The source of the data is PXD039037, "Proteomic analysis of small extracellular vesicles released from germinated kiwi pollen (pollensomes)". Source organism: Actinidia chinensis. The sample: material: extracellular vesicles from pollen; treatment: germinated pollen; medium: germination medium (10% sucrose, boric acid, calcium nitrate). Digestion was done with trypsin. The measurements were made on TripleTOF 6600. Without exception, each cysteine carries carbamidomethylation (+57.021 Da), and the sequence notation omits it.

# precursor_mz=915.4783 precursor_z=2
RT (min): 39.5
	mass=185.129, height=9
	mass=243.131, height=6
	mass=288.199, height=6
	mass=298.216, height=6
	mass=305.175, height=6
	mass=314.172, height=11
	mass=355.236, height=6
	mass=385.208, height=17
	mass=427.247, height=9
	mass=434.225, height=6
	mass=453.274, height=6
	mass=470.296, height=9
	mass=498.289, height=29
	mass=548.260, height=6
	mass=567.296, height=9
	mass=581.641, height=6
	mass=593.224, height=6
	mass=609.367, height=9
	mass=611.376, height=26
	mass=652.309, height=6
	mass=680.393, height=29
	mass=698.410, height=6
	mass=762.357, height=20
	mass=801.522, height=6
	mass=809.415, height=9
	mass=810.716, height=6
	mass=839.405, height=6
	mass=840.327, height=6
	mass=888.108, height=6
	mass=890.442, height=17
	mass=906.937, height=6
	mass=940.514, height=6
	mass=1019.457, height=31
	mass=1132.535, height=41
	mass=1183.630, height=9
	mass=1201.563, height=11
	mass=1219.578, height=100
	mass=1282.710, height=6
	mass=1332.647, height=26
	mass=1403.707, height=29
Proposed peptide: ALELALSLEQDVNEASK [confident]
Mods: none
Chemical formula: C78H132N20O30
Calculated monoisotopic mass: 1828.9418 Da
Explained intensity: 73%
Backbone bonds with an ion: 11 of 16
Observed mass: 1828.942 Da
Order taken from the database: A1-L2, E9-Q10, E14-K17
Peak assignments: 185.129 -> b_2, 314.172 -> b_3, 427.247 -> b_4, 434.225 -> y_4, 470.296 -> a_5, 498.289 -> b_5, 548.260 -> y_5, 611.376 -> b_6, 680.393 -> b_7-H2O, 698.410 -> b_7, 762.357 -> y_7, 1019.457 -> y_9, 1132.535 -> y_10, 1183.630 -> b_11, 1201.563 -> y_11-H2O, 1219.578 -> y_11, 1282.710 -> b_12, 1332.647 -> y_12, 1403.707 -> y_13